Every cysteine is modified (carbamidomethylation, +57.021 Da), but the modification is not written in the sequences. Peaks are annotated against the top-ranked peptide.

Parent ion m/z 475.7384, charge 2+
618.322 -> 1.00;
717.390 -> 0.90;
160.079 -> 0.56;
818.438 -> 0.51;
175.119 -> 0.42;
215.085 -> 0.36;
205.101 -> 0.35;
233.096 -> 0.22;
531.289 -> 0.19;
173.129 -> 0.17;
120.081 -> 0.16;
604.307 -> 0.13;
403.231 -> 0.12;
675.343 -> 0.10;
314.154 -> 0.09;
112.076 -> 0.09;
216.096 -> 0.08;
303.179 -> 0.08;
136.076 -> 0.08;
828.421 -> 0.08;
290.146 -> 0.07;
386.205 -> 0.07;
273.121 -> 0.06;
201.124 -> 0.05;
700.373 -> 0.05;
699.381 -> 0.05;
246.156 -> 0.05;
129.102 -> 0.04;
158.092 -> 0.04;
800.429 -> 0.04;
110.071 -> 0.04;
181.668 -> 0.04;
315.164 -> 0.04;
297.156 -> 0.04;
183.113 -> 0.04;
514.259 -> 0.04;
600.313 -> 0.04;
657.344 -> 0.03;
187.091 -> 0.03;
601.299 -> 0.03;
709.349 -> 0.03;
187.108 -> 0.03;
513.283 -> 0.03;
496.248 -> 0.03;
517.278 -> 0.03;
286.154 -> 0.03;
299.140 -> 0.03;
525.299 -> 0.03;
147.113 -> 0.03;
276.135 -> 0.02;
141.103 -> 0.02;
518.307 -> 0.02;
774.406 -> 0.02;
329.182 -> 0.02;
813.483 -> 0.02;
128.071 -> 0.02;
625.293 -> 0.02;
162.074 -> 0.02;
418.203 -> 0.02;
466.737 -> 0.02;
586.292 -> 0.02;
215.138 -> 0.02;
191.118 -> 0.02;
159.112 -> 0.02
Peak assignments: 175.119: y1 +R; 246.156: y2 +A; 303.179: y3 +G; 418.203: y4 +D; 517.278: y5 +V; 604.307: y6 +S; 675.343: y7 +A; 276.135: b3 +GAF; 158.092: y1-NH3; 286.154: y3-NH3; 586.292: y6-H2O; 466.737: precursor-H2O++; 120.081: immonium F
Peptide: GAFASVDGAR
Confidence in the match: almost certain, 99%
Other possibilities: none
Molecular formula: C40H63N13O14 | Monoisotopic mass: 949.4617 Da | Backbone bonds with an ion: 7 of 9 | From protein: Histidinol-phosphatase (hisN, P95189) | Position in protein: 131-140 | Measured neutral mass: 949.462 Da

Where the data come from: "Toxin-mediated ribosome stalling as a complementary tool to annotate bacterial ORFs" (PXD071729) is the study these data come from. Source organism: Mycobacterium tuberculosis H37Rv. Digestion was done with trypsin. The mass spectrometer was Orbitrap Eclipse.